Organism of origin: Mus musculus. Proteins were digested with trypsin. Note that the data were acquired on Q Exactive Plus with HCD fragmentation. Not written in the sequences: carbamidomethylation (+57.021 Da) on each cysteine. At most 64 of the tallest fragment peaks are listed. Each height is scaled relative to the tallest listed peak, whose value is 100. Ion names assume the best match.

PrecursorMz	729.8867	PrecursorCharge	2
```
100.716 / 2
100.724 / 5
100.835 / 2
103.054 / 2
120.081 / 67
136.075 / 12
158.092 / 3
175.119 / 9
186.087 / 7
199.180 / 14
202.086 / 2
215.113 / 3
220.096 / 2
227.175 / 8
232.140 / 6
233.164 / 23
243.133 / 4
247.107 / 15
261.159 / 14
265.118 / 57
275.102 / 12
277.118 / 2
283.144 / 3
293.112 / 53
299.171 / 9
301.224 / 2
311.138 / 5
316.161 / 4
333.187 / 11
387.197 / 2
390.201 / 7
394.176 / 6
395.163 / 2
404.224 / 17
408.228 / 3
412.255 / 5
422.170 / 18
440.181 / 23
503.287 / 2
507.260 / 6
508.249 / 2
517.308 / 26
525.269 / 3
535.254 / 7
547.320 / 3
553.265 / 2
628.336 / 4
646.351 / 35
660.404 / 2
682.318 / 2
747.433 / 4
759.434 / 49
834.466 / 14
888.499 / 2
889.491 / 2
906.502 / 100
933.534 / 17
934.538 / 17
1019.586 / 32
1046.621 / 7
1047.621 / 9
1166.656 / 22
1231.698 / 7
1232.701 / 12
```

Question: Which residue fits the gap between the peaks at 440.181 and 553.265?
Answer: Subtraction gives 113.084, which matches the residue mass of leucine or isoleucine (L/I) (113.084).

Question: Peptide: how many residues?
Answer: Its length is 12 residues.

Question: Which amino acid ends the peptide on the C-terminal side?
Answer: R, arginine.

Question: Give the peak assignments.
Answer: 906.502 = y_8 | 120.081 = imm F | 265.118 = a_2 | 293.112 = b_2 | 759.434 = y_7 | 646.351 = y_6 | 1019.586 = y_9 | 517.308 = y_5 | 440.181 = b_3 | 233.164 = internal FI-CO | 1166.656 = y_10 | 422.170 = b_3-H2O | 404.224 = y_4 | 261.159 = internal FI | 275.102 = b_2-H2O | 136.075 = imm Y | 333.187 = y_3 | 175.119 = y_1 | 535.254 = b_4-H2O | 390.201 = internal FLE | 232.140 = y_2 | 311.138 = internal YF | 243.133 = internal LE | 628.336 = y_6-H2O | 316.161 = y_3-NH3 | 408.228 = internal FIF | 158.092 = y_1-NH3 | 525.269 = a_4 | 283.144 = internal YF-CO | 215.113 = y_2-NH3 | 553.265 = b_4 | 682.318 = b_5-H2O | 888.499 = y_8-H2O | 387.197 = y_4-NH3 | 503.287 = internal IFLE

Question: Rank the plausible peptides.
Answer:
#1 EYFIFLELATGR (high, 99%)
Further peaks fit a co-eluting peptide: LIGQIVSSITASLR/2 at m/z 729.44, with 227.175 = b_2 | 412.255 = b_4 | 547.320 = y_5 | 660.404 = y_6 | 747.433 = y_7 | 834.466 = y_8 | 933.534 = y_9 | 1046.621 = y_10 | 1231.698 = y_12